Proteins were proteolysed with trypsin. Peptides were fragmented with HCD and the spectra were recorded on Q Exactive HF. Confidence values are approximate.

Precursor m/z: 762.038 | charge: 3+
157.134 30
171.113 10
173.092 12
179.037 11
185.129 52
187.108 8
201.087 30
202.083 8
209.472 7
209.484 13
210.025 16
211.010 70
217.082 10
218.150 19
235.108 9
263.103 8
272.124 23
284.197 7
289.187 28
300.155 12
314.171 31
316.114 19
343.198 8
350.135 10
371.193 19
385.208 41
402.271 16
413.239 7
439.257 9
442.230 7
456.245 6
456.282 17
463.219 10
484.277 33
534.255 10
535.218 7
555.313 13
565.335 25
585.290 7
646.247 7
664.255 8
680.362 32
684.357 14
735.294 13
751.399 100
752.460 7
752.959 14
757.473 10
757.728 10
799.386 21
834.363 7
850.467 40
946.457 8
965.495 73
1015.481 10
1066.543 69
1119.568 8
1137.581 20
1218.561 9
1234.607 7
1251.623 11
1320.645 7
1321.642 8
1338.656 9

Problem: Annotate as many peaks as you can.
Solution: 218.150 y2 +AK, 289.187 y3 +A, 402.271 y4 +L, 565.335 y5 +Y, 680.362 y6 +D, 751.399 y7 +A, 850.467 y8 +V, 965.495 y9 +D, 1066.543 y10 +T, 1137.581 y11 +A, 1251.623 y12 +N, 1338.656 y13 +S, 185.129 b2 +LA, 314.171 b3 +E, 385.208 b4 +A, 484.277 b5 +V, 555.313 b6 +A, 684.357 b7 +E, 799.386 b8 +D, 946.457 b9 +F, 1218.561 b12 +SNA, 1119.568 y11-H2O, 1234.607 y12-NH3, 1320.645 y13-H2O, 1015.481 b10-H2O, 157.134 a2, 456.282 a5, 171.113 internal-AV, 173.092 internal-AT, 201.087 internal-AE, 202.083 internal-SN, 217.082 internal-TD, 235.108 internal-FS, 263.103 internal-DF, 272.124 internal-AEA, 300.155 internal-EAV, 316.114 internal-AED, 350.135 internal-DFS, 371.193 internal-AEAV, 463.219 internal-ADYL, 1321.642 y13-H2O 13C

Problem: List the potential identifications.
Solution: {"LAEAVAEDFSNATDVADYLAAK": "near certain"}

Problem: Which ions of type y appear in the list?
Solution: y2, y3, y4, y5, y6, y7, y8, y9, y10, y11, y12 and y13.